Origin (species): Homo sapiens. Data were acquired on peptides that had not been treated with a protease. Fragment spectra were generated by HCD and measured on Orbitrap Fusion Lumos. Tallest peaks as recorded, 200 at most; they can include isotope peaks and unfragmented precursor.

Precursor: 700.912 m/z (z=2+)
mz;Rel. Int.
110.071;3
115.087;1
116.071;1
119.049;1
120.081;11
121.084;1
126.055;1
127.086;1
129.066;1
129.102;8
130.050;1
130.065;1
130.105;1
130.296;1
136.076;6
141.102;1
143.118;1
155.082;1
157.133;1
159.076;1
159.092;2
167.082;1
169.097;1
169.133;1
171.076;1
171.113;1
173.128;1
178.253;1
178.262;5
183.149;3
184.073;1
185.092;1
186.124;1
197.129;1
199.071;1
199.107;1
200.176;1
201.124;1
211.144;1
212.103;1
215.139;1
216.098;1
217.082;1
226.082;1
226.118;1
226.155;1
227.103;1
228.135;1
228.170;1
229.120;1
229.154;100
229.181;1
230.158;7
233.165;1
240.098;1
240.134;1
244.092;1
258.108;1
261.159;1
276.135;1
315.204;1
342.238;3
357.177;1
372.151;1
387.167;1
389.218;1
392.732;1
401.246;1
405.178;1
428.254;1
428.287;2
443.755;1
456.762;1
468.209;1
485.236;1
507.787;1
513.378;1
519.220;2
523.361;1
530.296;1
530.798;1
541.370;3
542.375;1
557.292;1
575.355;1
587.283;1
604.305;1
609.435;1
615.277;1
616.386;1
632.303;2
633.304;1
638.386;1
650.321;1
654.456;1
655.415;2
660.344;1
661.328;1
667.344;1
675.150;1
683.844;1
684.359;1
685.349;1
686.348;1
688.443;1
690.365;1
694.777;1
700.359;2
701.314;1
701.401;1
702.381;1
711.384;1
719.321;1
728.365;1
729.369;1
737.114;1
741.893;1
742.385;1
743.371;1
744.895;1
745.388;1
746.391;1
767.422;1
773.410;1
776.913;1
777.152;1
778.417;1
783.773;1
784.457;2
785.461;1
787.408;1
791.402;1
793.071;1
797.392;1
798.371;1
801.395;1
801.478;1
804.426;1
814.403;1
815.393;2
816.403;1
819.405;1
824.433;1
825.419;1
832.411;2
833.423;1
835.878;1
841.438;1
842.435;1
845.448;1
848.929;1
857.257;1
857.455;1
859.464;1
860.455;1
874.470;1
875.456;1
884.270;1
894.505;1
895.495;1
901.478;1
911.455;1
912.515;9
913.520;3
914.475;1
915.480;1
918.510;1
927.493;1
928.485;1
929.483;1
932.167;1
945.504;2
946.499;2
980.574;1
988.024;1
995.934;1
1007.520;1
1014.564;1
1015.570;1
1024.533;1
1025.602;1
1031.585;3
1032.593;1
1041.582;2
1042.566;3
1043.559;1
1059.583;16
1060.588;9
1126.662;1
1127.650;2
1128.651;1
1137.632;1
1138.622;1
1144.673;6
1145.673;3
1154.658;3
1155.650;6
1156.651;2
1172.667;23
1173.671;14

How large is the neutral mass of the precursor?
First m/z − 1.00728, then × 2: 1399.809 Da.

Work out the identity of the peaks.
229.154 y2
342.238 y3
860.455 y7
228.170 b2
315.204 b3
428.287 b4
541.370 b5
655.415 b6
784.457 b7
392.732 b7 2+
912.515 b8
456.762 b8 2+
1059.583 b9
530.296 b9 2+
1172.667 b10
842.435 y7-H2O
211.144 b2-NH3
523.361 b5-H2O
638.386 b6-NH3
894.505 b8-H2O
895.495 b8-NH3
1041.582 b9-H2O
1042.566 b9-NH3
1154.658 b10-H2O
1155.650 b10-NH3
200.176 a2
513.378 a5
1031.585 a9
1144.673 a10
173.128 SL-CO internal
201.124 SL internal
216.098 NE-CO internal
226.082 NE-H2O internal
228.135 LN internal
233.165 FL-CO internal
240.098 EQ-H2O internal
244.092 NE internal
258.108 EQ internal
261.159 FL internal
276.135 QF internal
357.177 LNE internal
372.151 NEQ internal
387.167 EQF-H2O internal
389.218 QFL internal
405.178 EQF internal
428.254 SLLN internal
485.236 LNEQ internal
519.220 NEQF internal
120.081 imm F
121.084 imm F M+1
230.158 y2 M+1
530.798 b9 2+ M+1
542.375 b5 M+1
785.461 b7 M+1
913.520 b8 M+1
1032.593 a9 M+1
1060.588 b9 M+1
1145.673 a10 M+1
1156.651 b10-NH3 M+1
1173.671 b10 M+1

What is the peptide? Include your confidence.
KVSLLNEQFLPL 99%

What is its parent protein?
HEAT repeat-containing protein 1 (HEATR1, Q9H583), residues 417 to 428.

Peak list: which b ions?
b2, b3, b4, b5, b6, b7, b8, b9 and b10.

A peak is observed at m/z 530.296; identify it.
m/z 530.296: b9 2+, the first 9 residues (KVSLLNEQF), charge 2+.

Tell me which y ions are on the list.
y2, y3 and y7.